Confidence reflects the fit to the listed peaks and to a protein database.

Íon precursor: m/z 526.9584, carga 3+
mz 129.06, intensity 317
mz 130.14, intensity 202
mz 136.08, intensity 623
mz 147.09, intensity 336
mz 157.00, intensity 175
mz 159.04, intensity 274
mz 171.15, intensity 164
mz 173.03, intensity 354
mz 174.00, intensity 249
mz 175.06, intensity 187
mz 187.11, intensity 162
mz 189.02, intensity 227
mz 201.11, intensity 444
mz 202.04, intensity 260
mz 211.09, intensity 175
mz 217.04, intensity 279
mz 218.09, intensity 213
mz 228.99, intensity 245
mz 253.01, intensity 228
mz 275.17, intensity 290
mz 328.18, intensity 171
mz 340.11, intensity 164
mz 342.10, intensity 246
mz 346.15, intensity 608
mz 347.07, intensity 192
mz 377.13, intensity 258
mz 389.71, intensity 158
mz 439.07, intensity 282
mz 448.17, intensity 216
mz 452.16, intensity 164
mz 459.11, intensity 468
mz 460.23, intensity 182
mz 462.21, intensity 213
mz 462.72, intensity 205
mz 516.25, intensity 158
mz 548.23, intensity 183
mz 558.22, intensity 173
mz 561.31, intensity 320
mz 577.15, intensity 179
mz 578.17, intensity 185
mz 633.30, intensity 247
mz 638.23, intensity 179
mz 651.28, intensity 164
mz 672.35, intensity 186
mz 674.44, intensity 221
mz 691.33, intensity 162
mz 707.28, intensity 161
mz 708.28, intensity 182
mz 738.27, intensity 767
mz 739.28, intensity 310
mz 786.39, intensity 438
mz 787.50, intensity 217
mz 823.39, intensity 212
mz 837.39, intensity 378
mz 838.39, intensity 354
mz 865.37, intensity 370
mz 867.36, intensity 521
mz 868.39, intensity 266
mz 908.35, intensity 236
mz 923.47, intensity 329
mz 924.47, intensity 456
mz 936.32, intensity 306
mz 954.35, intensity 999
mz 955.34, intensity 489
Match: NSLNNLHDLVIAGAK
Conf.: 0.99
Other possibilities: -
Modifications: none; Calculated monoisotopic mass: 1577.8526 Da; Precursor error: +0.5 ppm; Explained intensity: 29%; Cleavages seen: 10 of 14; From protein: Uncharacterized protein (Tery_0830, Q117T0); Taxon: Trichodesmium erythraeum; Measured neutral mass: 1577.853 Da; Order not fixed by the main ion series: N1-L3, N4-L6
Annotation:
mz 129.06, intensity 317, annotation y1-H2O
mz 130.14, intensity 202, annotation unknown
mz 136.08, intensity 623, annotation unknown
mz 147.09, intensity 336, annotation y1
mz 157.00, intensity 175, annotation unknown
mz 159.04, intensity 274, annotation unknown
mz 171.15, intensity 164, annotation unknown
mz 173.03, intensity 354, annotation unknown
mz 174.00, intensity 249, annotation unknown
mz 175.06, intensity 187, annotation unknown
mz 187.11, intensity 162, annotation unknown
mz 189.02, intensity 227, annotation unknown
mz 201.11, intensity 444, annotation y2-NH3
mz 202.04, intensity 260, annotation unknown
mz 211.09, intensity 175, annotation unknown
mz 217.04, intensity 279, annotation unknown
mz 218.09, intensity 213, annotation y2
mz 228.99, intensity 245, annotation unknown
mz 253.01, intensity 228, annotation unknown
mz 275.17, intensity 290, annotation y3
mz 328.18, intensity 171, annotation y4-H2O
mz 340.11, intensity 164, annotation unknown
mz 342.10, intensity 246, annotation unknown
mz 346.15, intensity 608, annotation y4
mz 347.07, intensity 192, annotation unknown
mz 377.13, intensity 258, annotation unknown
mz 389.71, intensity 158, annotation unknown
mz 439.07, intensity 282, annotation unknown
mz 448.17, intensity 216, annotation unknown
mz 452.16, intensity 164, annotation unknown
mz 459.11, intensity 468, annotation y5
mz 460.23, intensity 182, annotation y5 13C
mz 462.21, intensity 213, annotation y9++
mz 462.72, intensity 205, annotation unknown
mz 516.25, intensity 158, annotation unknown
mz 548.23, intensity 183, annotation unknown
mz 558.22, intensity 173, annotation y6
mz 561.31, intensity 320, annotation unknown
mz 577.15, intensity 179, annotation unknown
mz 578.17, intensity 185, annotation unknown
mz 633.30, intensity 247, annotation y12++
mz 638.23, intensity 179, annotation b6-H2O
mz 651.28, intensity 164, annotation unknown
mz 672.35, intensity 186, annotation b13-H2O++
mz 674.44, intensity 221, annotation unknown
mz 691.33, intensity 162, annotation unknown
mz 707.28, intensity 161, annotation unknown
mz 708.28, intensity 182, annotation unknown
mz 738.27, intensity 767, annotation unknown
mz 739.28, intensity 310, annotation unknown
mz 786.39, intensity 438, annotation y8
mz 787.50, intensity 217, annotation y8 13C
mz 823.39, intensity 212, annotation unknown
mz 837.39, intensity 378, annotation unknown
mz 838.39, intensity 354, annotation unknown
mz 865.37, intensity 370, annotation unknown
mz 867.36, intensity 521, annotation unknown
mz 868.39, intensity 266, annotation unknown
mz 908.35, intensity 236, annotation b8
mz 923.47, intensity 329, annotation y9
mz 924.47, intensity 456, annotation unknown
mz 936.32, intensity 306, annotation unknown
mz 954.35, intensity 999, annotation unknown
mz 955.34, intensity 489, annotation unknown

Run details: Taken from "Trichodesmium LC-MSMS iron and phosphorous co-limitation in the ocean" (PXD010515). The sample under study is from Trichodesmium erythraeum IMS101. Sample conditions: strain: IMS101. Digest: trypsin. Spectra were acquired on Orbitrap Fusion. The fragment scans are low resolution (about ±0.5 m/z).